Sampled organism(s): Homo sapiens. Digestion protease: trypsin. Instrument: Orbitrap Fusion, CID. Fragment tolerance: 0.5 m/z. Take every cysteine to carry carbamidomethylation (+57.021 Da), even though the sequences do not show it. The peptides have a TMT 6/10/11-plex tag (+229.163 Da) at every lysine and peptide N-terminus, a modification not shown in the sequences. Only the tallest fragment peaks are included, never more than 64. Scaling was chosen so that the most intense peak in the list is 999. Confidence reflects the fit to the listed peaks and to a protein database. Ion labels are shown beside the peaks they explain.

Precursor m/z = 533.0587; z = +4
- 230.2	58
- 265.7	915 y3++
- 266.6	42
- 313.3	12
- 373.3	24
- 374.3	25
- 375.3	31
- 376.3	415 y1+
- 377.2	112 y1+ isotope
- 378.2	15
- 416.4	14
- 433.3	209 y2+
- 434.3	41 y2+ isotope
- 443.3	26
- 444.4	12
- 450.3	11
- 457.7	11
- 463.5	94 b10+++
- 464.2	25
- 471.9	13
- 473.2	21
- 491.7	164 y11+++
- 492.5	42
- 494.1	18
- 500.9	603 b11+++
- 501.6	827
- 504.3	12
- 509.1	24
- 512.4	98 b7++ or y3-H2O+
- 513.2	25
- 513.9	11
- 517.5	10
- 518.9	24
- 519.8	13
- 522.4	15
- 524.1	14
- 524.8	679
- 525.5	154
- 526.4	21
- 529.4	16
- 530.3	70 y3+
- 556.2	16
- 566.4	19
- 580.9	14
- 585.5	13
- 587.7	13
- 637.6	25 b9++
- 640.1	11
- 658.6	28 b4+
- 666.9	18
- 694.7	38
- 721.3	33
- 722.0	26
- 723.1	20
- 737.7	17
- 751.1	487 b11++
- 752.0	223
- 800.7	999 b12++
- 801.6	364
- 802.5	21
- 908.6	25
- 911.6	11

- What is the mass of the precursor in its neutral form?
  2128.206 Da, where the mass equals 4 times (m/z − 1.00728).

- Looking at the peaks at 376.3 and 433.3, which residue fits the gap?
  Gap 57.0: glycine (G), residue mass 57.0.

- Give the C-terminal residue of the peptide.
  Lysine, symbol K.

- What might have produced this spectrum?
  IPSMPMHHINLVPGK 99%